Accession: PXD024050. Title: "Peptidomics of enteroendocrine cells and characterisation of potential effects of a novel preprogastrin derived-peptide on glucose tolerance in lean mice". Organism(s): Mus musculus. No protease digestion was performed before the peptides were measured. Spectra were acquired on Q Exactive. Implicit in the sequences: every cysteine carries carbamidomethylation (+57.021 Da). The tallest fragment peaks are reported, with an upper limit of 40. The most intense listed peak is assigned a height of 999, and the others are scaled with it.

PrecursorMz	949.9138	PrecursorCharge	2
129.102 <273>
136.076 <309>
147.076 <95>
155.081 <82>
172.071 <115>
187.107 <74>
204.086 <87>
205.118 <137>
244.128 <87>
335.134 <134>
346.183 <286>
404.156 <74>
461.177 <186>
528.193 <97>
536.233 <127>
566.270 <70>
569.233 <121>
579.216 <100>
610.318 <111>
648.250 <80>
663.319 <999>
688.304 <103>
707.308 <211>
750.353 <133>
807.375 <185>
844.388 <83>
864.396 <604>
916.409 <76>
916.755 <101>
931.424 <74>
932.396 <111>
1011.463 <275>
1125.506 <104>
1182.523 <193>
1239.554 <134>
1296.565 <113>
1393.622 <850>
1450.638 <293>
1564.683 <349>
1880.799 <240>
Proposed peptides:
- NGYGGGPGGGNFGGSPGYGGGR: 99%
Modifications: none
Formula: C80H111N27O28
Theoretical neutral mass: 1897.8092 Da
Matched intensity: 68%
From protein: Heterogeneous nuclear ribonucleoproteins A2/B1 (Hnrnpa2b1, O88569)
Protein positions: 245-266
Protein's organism: Mus musculus
Measured neutral mass: 1897.813 Da
Residues the ladder does not order: N1-G2, G17-Y18, G19-R22
Fragment matches:
  663.319 y7
  1393.622 y16
  864.396 y10
  1564.683 y19
  136.076 Imm-Y
  1450.638 y17
  346.183 y4
  1011.463 y11
  1182.523 y13
  807.375 y9
  335.134 b3
  1239.554 y14
  750.353 y8
  172.071 b2
  1296.565 y15
  1125.506 y12
  688.304 y16-H2O^2
  155.081 internal-GP
  566.270 y6